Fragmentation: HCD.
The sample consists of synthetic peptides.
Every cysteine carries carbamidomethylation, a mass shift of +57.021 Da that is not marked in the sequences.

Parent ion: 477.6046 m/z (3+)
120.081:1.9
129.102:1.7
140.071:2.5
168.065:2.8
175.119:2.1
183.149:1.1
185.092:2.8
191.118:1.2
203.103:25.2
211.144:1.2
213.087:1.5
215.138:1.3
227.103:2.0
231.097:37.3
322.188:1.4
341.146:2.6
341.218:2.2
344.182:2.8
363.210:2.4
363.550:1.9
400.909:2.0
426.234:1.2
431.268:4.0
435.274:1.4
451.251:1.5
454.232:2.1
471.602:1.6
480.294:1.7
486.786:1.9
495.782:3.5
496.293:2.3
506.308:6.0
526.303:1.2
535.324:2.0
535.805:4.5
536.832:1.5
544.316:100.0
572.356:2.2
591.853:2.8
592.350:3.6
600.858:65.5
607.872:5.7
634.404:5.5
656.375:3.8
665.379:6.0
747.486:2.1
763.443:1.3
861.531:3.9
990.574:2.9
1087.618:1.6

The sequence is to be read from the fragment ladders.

The neutral mass calculated from the precursor m/z 477.6046 and charge 3+ is 1429.792 Da.

The y-ion series, read from the C-terminus, with a start of 19.018 (water plus a proton):
y1 175.119: +156.101 = R
y2 322.188: +147.069 = F
y3 435.274: +113.086 = L/I
y4 506.308: +71.034 = A
y5 634.404: +128.096 = K
y6 747.486: +113.082 = L/I
y7 861.531: +114.045 = N
y8 990.574: +129.043 = E
y9 1087.618: +97.044 = P
What is left from the last y ion to MH+: 343.18 = a stretch that the mass alone does not identify

b series, N-terminal end first, starting from the mass of a proton (1.007):
b2 231.097: +230.090 = a gap that may be E + T, or M + V (this step gives no order)
b3 344.182: +113.085 = L/I

What the steps support is {230.090}LPENLKALFR; they leave the rest open. Any L could be I.

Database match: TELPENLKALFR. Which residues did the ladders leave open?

- TE: calculated 230.090, observed 230.090
Whole peptide: calculated 1429.793 Da, measured 1429.792.

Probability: 99%
Peak identities: 544.32 = y9++, 600.86 = y10++, 231.10 = b2+, 203.10 = a2+, 506.31 = y4+, 665.38 = y11++, 634.40 = y5+, 535.81 = y9-NH3++, 431.27 = y7++, 861.53 = y7+, 656.38 = y11-H2O++, 592.35 = y10-NH3++, 990.57 = y8+, 344.18 = b3+, 591.85 = y10-H2O++, 341.15 = internal-PEN, 363.21 = y9+++, 175.12 = y1+, 454.23 = internal-LPEN, 747.49 = y6+, 400.91 = y10+++, 227.10 = internal-PE, 120.08 = imm(F), 486.79 = y8-H2O++, 471.60 = precursor-H2O+++, 1087.62 = y9+, 213.09 = b2-H2O+, 435.27 = y3+, 322.19 = y2+, 211.14 = internal-LP, 183.15 = internal-LP-CO